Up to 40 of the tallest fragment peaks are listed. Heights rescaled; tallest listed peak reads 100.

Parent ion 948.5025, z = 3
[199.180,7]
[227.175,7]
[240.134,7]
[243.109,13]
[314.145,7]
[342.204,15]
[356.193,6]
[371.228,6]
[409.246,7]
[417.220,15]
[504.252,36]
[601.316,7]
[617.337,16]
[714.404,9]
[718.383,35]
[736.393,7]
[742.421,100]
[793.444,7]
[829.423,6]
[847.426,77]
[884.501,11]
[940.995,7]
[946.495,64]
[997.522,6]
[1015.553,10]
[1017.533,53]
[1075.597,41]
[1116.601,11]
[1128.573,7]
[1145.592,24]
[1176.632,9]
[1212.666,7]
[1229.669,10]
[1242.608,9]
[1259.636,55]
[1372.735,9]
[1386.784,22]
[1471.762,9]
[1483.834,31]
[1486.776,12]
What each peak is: 847.426: y8 | 946.495: y9 | 1259.636: y12 | 1017.533: y10 | 504.252: y5 | 718.383: y7 | 1145.592: y11 | 617.337: y6 | 417.220: y4 | 243.109: internal QN | 1486.776: y14 | 884.501: b8 | 1116.601: b10 | 1229.669: b11 | 1015.553: b9 | 714.404: b6 | 1242.608: y12-17 | 240.134: b2-18 | 736.393: b13^2+ | 314.145: internal NQA | 940.995: b17-17^2+ | 1212.666: b11-17 | 1128.573: y11-17 | 601.316: b5 | 356.193: internal IQN | 371.228: b3 | 829.423: y8-18
ID: EKLTELGLMTIQNINQAVETLSGGQR - near certain
Formula: C120H207N35O42S
Matched intensity: 66%
Bond coverage: 18 of 25
From protein: Ribose ABC transporter ATP-binding protein / fructose ABC transporter ATP-binding protein / mannose ABC transporter ATP-binding protein (Pden_0503, A1AZC1)
Species: Paracoccus denitrificans
Observed mass: 2842.486 Da

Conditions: The sample was prepared from Paracoccus denitrificans SD1. Sample details: material: cells. The peptides result from digestion with trypsin. Instrument: Orbitrap Exploris 480; fragmentation: HCD.